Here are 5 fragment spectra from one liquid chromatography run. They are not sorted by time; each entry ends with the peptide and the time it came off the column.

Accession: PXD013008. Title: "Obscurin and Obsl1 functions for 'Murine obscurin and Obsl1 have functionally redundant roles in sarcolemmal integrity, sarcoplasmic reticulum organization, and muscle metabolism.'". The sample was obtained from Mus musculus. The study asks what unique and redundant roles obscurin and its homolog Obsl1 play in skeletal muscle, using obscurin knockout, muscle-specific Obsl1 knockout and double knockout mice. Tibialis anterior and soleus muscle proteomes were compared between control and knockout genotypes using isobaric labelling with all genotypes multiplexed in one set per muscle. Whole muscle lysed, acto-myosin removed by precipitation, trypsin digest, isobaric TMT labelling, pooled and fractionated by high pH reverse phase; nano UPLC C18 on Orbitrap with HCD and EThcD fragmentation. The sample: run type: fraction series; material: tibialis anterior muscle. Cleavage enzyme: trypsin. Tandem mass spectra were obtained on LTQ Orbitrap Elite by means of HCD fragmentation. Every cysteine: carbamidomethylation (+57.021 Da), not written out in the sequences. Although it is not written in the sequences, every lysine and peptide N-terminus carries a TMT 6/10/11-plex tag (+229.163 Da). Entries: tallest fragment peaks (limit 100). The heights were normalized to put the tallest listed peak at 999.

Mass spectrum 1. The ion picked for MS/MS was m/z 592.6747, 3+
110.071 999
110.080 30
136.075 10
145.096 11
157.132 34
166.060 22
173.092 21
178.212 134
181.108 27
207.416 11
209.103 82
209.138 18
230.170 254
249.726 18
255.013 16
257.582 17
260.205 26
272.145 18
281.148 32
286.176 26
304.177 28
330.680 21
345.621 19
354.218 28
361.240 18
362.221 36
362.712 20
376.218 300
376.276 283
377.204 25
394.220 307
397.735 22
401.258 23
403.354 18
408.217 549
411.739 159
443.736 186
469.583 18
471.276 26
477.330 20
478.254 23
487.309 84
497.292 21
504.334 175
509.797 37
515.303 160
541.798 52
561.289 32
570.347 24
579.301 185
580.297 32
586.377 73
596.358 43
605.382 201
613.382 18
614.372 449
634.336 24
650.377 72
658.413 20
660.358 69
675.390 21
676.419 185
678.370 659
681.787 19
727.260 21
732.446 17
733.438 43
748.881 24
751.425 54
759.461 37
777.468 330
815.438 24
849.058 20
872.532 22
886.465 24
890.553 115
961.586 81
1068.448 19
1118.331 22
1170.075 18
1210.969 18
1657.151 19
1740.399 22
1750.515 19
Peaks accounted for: y1 +K at 376.276, y2 +Q at 504.334, y3 +T at 605.382, y4 +A at 676.419, y5 +T at 777.468, y6 +I at 890.553, y7 +A at 961.586, b1 +M(ox) at 377.204, b2 +T at 478.254, b3 +T at 579.301, b4 +V at 678.370, b5^2+ +H at 408.217, b6 +A at 886.465, b6^2+ at 443.736, y2-17 at 487.309, y4-18 at 658.413, y5-18 at 759.461, b3-64 at 515.303, b3-18 at 561.289, b4-64 at 614.372, b4-18 at 660.358, b5-64 at 751.425, b8-18^2+ at 541.798, a4 at 650.377, int(TA-28) at 145.096, int(TA) at 173.092, int(HA-28) at 181.108, int(HA) at 209.103, int(AIT) at 286.176, immonium H at 110.071, whole tag at 230.170
Top hit: M(ox)TTVHAITATQK [confident, 99%]
RT: 28.5 min

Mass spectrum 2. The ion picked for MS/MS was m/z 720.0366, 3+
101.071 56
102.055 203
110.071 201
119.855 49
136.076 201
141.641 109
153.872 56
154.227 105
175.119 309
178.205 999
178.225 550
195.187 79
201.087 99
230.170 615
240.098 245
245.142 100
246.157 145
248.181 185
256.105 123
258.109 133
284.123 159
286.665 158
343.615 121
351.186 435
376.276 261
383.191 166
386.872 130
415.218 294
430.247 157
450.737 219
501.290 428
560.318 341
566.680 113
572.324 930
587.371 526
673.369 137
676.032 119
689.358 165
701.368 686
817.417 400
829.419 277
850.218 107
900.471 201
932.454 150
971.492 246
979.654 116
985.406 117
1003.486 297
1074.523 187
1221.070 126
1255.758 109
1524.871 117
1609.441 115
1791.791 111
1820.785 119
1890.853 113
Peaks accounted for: y1 +R at 175.119, y2 +A at 246.157, y5 +SNI at 560.318, y6 +E at 689.358, y7 +Q at 817.417, y8 +N(deam) at 932.454, y9 +A at 1003.486, y10 +A at 1074.523, b2 +AE at 430.247, b3 +A at 501.290, b4 +A at 572.324, b5 +E at 701.368, b6 +Q at 829.419, b7 +A at 900.471, b8 +A at 971.492, a5 at 673.369, int(AAN(deam)) at 258.109, immonium Q at 101.071, immonium E at 102.055, whole tag at 230.170
Top hit: AEAAEQAALAAN(deam)QESNIAR [confident, 99%]
RT: 41.0 min

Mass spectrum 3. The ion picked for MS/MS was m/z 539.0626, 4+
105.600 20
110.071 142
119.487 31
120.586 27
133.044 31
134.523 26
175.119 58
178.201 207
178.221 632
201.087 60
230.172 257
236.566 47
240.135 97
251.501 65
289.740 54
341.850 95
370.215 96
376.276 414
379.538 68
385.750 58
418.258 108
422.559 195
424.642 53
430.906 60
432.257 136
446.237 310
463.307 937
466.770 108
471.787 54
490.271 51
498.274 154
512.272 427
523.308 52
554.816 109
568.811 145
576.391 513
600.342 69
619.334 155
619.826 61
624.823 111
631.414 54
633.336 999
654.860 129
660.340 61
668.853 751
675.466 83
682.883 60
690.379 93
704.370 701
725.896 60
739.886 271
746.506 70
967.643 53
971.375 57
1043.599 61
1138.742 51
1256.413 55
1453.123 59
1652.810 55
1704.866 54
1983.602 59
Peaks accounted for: y1 +K at 376.276, y2 +S at 463.307, y3 +L at 576.391, y4 +V at 675.466, y5 +A at 746.506, b6^2+ at 432.257, b7^2+ +C at 512.272, b7^3+ at 341.850, b8^2+ +L at 568.811, b9^2+ +E at 633.336, b9^3+ at 422.559, b10^2+ +A at 668.853, b10^3+ at 446.237, b11^2+ +A at 704.370, b12^2+ +A at 739.886, b9-17^2+ at 624.823, b10-17^2+ at 660.340, int(EA) at 201.087, immonium H at 110.071, immonium C(cam) at 133.044, whole tag at 230.172
Top hit: SRPVGHCLEAAAVLSK [confident, 99%]
RT: 43.7 min

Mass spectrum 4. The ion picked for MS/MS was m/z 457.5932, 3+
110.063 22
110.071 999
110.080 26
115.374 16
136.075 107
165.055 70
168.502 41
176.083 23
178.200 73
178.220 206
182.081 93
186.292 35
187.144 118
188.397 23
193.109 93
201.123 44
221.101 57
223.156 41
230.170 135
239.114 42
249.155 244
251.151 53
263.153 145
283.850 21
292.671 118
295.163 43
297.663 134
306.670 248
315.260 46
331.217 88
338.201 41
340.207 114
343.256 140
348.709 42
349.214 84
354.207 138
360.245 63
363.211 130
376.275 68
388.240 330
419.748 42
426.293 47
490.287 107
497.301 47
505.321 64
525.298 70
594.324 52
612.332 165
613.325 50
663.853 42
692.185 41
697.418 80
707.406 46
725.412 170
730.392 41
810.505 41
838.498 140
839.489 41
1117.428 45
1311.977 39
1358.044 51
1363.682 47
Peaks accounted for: y1 +Y at 182.081, y2 +L at 295.163, b1 +T at 331.217, b2 +G at 388.240, b3 +H at 525.298, b3^2+ at 263.153, b4 +S at 612.332, b4^2+ at 306.670, b5 +L at 725.412, b5^2+ at 363.211, b6 +L at 838.498, b6^2+ at 419.748, b4-18 at 594.324, b4-18^2+ at 297.663, b5-18 at 707.406, b5-18^2+ at 354.207, a2 at 360.245, a3 at 497.301, a5 at 697.418, a6 at 810.505, int(SL) at 201.123, int(HT-18) at 221.101, int(LH-28) at 223.156, int(HT) at 239.114, int(LH) at 251.151, immonium H at 110.071, immonium Y at 136.075, whole tag at 230.170
Top hit: TGHSLLHTLY [confident, 99%]
RT: 44.3 min

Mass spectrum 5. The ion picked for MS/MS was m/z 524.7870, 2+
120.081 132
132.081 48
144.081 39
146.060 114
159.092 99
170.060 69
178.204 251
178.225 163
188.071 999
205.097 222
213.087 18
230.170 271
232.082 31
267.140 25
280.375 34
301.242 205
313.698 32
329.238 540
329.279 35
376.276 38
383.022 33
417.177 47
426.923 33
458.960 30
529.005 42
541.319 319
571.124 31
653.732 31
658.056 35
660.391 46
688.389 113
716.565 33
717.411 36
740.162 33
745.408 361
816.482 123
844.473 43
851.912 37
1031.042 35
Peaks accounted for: y1 +W at 205.097, b1 +V at 329.238, b3 +PD at 541.319, b4 +F at 688.389, b5 +G at 745.408, b6 +V at 844.473, a1 at 301.242, a4 at 660.391, a5 at 717.411, a6 at 816.482, int(PD) at 213.087, int(PDFG) at 417.177, immonium F at 120.081, immonium W at 159.092, whole tag at 230.170
Top hit: VPDFGVW [fairly confident, 95%]
RT: 76.9 min